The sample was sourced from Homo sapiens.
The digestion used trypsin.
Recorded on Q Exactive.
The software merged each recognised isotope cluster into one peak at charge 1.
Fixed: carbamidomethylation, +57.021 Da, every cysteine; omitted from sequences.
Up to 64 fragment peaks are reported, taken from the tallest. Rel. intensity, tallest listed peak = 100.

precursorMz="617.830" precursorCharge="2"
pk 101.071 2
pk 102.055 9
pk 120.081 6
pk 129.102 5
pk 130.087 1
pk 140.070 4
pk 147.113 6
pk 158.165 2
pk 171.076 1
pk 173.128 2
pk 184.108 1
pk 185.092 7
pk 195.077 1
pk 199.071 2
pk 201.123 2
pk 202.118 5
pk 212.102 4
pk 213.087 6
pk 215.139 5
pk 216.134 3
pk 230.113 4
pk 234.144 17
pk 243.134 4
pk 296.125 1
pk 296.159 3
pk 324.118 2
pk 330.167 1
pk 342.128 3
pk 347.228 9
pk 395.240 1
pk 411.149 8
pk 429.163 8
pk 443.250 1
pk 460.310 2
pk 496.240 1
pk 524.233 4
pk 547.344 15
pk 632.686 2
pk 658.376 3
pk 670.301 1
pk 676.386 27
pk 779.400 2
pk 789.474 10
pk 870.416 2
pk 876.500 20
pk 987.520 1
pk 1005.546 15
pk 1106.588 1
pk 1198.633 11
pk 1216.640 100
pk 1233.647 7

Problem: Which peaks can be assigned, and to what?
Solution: 147.113 is y1, 234.144 is y2, 347.228 is y3, 460.310 is y4, 547.344 is y5, 676.386 is y6, 789.474 is y7, 395.240 is y7(2+), 876.500 is y8, 1005.546 is y9, 1106.588 is y10, 230.113 is b2, 129.102 is y1-H2O, 130.087 is y1-NH3, 216.134 is y2-H2O, 658.376 is y6-H2O, 212.102 is b2-H2O, 213.087 is b2-NH3, 342.128 is b3-NH3, 429.163 is b4-NH3, 670.301 is b6-H2O, 870.416 is b8-H2O, 101.071 is a1, 202.118 is a2, 173.128 is int(SL-CO), 201.123 is int(SL), 215.139 is int(LE-CO), 243.134 is int(LE), 330.167 is int(ESL), 443.250 is int(LESL), 102.055 is E immonium

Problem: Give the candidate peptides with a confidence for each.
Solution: QTESLESLLSK [99%]

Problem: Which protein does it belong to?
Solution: Cytoskeleton-associated protein 4 (CKAP4, Q07065), residues 430 to 440.

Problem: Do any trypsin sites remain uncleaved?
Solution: It has none.

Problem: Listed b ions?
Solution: b2.